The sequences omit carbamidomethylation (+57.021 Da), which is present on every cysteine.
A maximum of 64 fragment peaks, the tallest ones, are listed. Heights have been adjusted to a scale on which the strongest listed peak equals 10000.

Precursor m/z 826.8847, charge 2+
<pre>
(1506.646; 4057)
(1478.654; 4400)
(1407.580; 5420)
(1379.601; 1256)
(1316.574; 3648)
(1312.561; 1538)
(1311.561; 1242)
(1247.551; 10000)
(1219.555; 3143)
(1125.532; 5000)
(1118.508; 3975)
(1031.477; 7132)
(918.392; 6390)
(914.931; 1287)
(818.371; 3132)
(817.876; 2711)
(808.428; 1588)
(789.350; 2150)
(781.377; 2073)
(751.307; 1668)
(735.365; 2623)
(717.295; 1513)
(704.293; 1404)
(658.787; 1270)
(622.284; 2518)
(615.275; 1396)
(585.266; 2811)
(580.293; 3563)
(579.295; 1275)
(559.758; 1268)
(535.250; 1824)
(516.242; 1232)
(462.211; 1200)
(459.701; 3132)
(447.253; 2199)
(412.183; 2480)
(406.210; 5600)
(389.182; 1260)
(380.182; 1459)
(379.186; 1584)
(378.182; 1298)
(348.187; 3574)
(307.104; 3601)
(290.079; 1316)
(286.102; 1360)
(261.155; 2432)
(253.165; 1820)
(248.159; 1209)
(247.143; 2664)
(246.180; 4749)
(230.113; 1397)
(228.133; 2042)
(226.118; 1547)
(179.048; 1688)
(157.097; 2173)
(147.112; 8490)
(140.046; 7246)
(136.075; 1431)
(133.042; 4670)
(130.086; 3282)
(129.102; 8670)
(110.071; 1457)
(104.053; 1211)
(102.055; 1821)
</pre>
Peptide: IRETCEELSECVK 99%
Modifications: only the fixed ones
Formula: C66H113N19O26S2
Matched intensity: 59%
Source protein: Cytochrome b-c1 complex subunit 6, mitochondrial-like (LOC116295505, A0A6P8HS37)
Neutral mass: 1651.755 Da
Order not shown by the fragments: I1-E6
Ions assigned: {"102.055": "E immonium", "129.102": "y1-H2O", "130.086": "y1-NH3", "133.042": "C(cam) immonium", "147.112": "y1", "246.180": "y2", "253.165": "b2-NH3", "290.079": "internal CE", "389.182": "y3-NH3", "406.210": "y3", "459.701": "b7²⁺", "516.242": "b8²⁺", "535.250": "y4", "559.758": "b9²⁺", "615.275": "b10-H2O²⁺", "622.284": "y5", "704.293": "b11²⁺", "735.365": "y6", "789.350": "b6", "817.876": "precursor-H2O²⁺", "818.371": "precursor-NH3²⁺", "918.392": "b7", "1031.477": "b8", "1118.508": "b9", "1219.555": "a10", "1247.551": "b10", "1407.580": "b11", "1478.654": "a12", "1506.646": "b12"}

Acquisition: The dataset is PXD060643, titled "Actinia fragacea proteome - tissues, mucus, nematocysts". Sample source (organism): Actinia fragacea. The sample: extract: SDT buffer protein extract, trypsin digest. Cleavage enzyme: trypsin. Run on Q Exactive HF.